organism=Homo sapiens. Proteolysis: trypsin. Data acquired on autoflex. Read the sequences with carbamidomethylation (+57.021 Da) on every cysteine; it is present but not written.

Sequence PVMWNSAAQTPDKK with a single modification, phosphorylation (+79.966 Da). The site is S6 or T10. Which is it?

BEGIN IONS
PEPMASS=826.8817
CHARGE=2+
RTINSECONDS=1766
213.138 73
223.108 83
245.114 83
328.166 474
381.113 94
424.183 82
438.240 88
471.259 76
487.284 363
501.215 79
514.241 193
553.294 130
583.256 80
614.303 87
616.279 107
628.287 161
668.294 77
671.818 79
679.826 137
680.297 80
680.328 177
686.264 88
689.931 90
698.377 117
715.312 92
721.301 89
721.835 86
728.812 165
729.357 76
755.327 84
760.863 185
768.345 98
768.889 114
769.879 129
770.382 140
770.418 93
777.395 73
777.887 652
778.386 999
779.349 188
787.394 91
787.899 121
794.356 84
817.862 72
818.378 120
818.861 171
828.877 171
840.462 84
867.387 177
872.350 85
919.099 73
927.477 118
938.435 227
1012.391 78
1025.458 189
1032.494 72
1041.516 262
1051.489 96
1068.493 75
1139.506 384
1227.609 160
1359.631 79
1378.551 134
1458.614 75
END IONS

T10 accounts for b6 at 715.312, y7 at 867.387 and y8 at 938.435, which S6 cannot do. Modification site T10, peptide PVMWNSAAQT(ph)PDKK.

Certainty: 0.99
Interpreted peaks: b3 = 328.17; AQT(ph) internal = 381.11; y4 = 487.28; b4 = 514.24; y11-H3PO4^2 = 614.30; b5 = 628.29; y5 = 668.29; y12-H3PO4^2 = 679.83; y12-H3PO4^2+i = 680.33; y6-H3PO4 = 698.38; b6 = 715.31; y12^2 = 728.81; y13-H3PO4^2 = 729.36; b7-H2O = 768.35; precursor-H3PO4^2 = 777.89; precursor-H3PO4^2+i = 778.39; precursor-H2O^2 = 817.86; y8-H3PO4 = 840.46; y7 = 867.39; y9-H3PO4 = 927.48; y8 = 938.44; y9 = 1025.46; y10-H3PO4 = 1041.52; b10-H3PO4 = 1068.49; y10 = 1139.51; y11-H3PO4 = 1227.61; b12 = 1378.55